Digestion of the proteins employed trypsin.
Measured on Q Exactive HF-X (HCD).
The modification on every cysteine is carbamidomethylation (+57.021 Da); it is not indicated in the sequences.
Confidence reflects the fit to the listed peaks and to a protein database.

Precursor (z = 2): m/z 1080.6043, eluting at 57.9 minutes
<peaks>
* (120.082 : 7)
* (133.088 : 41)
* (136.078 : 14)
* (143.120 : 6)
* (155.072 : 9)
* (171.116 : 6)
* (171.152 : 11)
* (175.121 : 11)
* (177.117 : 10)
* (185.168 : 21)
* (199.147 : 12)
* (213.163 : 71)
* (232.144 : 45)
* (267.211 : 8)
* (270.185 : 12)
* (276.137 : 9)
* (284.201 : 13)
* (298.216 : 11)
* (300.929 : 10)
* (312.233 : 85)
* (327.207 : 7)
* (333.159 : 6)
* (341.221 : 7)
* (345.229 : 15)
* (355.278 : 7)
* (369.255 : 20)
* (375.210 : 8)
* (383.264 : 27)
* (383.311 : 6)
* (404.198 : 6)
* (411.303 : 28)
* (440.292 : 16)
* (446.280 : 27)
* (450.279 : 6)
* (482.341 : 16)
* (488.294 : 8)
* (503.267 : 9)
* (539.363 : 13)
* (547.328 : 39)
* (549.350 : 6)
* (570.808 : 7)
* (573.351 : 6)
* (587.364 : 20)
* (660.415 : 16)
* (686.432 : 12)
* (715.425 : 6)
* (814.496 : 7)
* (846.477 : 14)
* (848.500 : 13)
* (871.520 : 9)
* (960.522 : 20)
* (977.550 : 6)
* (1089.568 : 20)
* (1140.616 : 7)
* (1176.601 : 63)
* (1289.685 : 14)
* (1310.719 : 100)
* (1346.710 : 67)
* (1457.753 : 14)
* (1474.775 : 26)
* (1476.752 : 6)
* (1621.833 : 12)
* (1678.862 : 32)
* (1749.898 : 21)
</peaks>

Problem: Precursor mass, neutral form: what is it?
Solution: 2159.194 Da [(m/z − 1.00728) × 2].

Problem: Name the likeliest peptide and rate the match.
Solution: IVVVAGFQGLSENGEITTLGR, probability 99%

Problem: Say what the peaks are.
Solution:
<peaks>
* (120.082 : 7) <immonium F>
* (133.088 : 41) <n/a>
* (136.078 : 14) <n/a>
* (143.120 : 6) <int. VA-28>
* (155.072 : 9) <n/a>
* (171.116 : 6) <int. VA>
* (171.152 : 11) <int. VV-28>
* (175.121 : 11) <y1>
* (177.117 : 10) <n/a>
* (185.168 : 21) <a2>
* (199.147 : 12) <int. VV>
* (213.163 : 71) <b2>
* (232.144 : 45) <y2>
* (267.211 : 8) <n/a>
* (270.185 : 12) <int. VVA>
* (276.137 : 9) <int. FQ>
* (284.201 : 13) <n/a>
* (298.216 : 11) <int. VVV>
* (300.929 : 10) <n/a>
* (312.233 : 85) <b3>
* (327.207 : 7) <int. VVAG>
* (333.159 : 6) <int. GFQ>
* (341.221 : 7) <n/a>
* (345.229 : 15) <y3>
* (355.278 : 7) <n/a>
* (369.255 : 20) <int. VVVA>
* (375.210 : 8) <int. VAGF>
* (383.264 : 27) <n/a>
* (383.311 : 6) <n/a>
* (404.198 : 6) <int. AGFQ>
* (411.303 : 28) <b4>
* (440.292 : 16) <n/a>
* (446.280 : 27) <y4>
* (450.279 : 6) <n/a>
* (482.341 : 16) <b5>
* (488.294 : 8) <n/a>
* (503.267 : 9) <n/a>
* (539.363 : 13) <b6>
* (547.328 : 39) <y5>
* (549.350 : 6) <n/a>
* (570.808 : 7) <n/a>
* (573.351 : 6) <n/a>
* (587.364 : 20) <n/a>
* (660.415 : 16) <y6>
* (686.432 : 12) <b7>
* (715.425 : 6) <n/a>
* (814.496 : 7) <b8>
* (846.477 : 14) <y8>
* (848.500 : 13) <n/a>
* (871.520 : 9) <b9>
* (960.522 : 20) <y9>
* (977.550 : 6) <n/a>
* (1089.568 : 20) <y10>
* (1140.616 : 7) <n/a>
* (1176.601 : 63) <y11>
* (1289.685 : 14) <y12>
* (1310.719 : 100) <n/a>
* (1346.710 : 67) <y13>
* (1457.753 : 14) <y14-17>
* (1474.775 : 26) <y14>
* (1476.752 : 6) <n/a>
* (1621.833 : 12) <y15>
* (1678.862 : 32) <y16>
* (1749.898 : 21) <y17>
</peaks>

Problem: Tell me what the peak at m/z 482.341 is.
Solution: m/z 482.341 is b5: the first 5 residues (IVVVA), charge 1+.

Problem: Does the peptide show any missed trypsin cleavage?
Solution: The peptide contains none.

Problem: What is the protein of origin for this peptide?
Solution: Aspartokinase (CNY62_02760, A0A1D2LTU5, Brochothrix thermosphacta), residues 130 to 150 (not unique: other genes encoding it, 1).